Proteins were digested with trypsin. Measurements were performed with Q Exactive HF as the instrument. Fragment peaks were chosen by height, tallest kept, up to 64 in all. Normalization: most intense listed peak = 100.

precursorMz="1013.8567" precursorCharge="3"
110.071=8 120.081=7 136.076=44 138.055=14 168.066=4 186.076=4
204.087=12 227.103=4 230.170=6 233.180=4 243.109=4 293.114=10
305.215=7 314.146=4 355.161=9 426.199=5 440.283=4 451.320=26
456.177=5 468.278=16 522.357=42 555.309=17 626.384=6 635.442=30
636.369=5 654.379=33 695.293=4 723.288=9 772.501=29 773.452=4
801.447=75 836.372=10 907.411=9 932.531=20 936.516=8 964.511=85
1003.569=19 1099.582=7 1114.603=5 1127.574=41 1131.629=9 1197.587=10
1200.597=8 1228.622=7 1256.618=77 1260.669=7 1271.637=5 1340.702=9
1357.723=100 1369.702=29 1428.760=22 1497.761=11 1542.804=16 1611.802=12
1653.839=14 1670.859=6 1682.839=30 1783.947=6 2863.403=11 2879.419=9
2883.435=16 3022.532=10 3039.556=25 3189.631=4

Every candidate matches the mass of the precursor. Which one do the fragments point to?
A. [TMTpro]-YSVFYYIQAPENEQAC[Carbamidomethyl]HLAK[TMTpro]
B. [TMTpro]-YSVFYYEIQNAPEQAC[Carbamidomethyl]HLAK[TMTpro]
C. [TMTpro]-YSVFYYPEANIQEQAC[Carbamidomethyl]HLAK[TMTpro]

Chosen: B ([TMTpro]-YSVFYYEIQNAPEQAC[Carbamidomethyl]HLAK[TMTpro]). The counts of b and y ions that match are 14 for A, 24 for B and 14 for C.

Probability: 99%
Annotated peaks: 110.071 immonium H; 120.081 immonium F; 136.076 immonium Y; 227.103 int(PE); 243.109 int(QN); 293.114 int(YE); 305.215 tag ion; 314.146 int(QNA); 355.161 int(PEQ); 426.199 int(APEQ); 440.283 a(1)+; 451.320 y(1)+; 456.177 int(YYE); 468.278 b(1)+; 522.357 y(2)+; 555.309 b(2)+; 626.384 a(3)+; 635.442 y(3)+; 636.369 b(3)-H2O+; 654.379 b(3)+; 723.288 int(PEQAC[Carbamidomethyl]H); 772.501 y(4)+; 773.452 a(4)+; 801.447 b(4)+; 932.531 y(5)+; 936.516 a(5)+; 964.511 b(5)+; 1003.569 y(6)+; 1099.582 a(6)+; 1114.603 y(7)-NH3+; 1127.574 b(6)+; 1131.629 y(7)+; 1228.622 a(7)+; 1256.618 b(7)+; 1260.669 y(8)+; 1340.702 y(9)-NH3+; 1357.723 y(9)+; 1369.702 b(8)+; 1428.760 y(10)+; 1497.761 b(9)+; 1542.804 y(11)+; 1611.802 b(10)+; 1653.839 y(12)-NH3+; 1670.859 y(12)+; 1682.839 b(11)+; 1783.947 y(13)+; 3039.556 parent+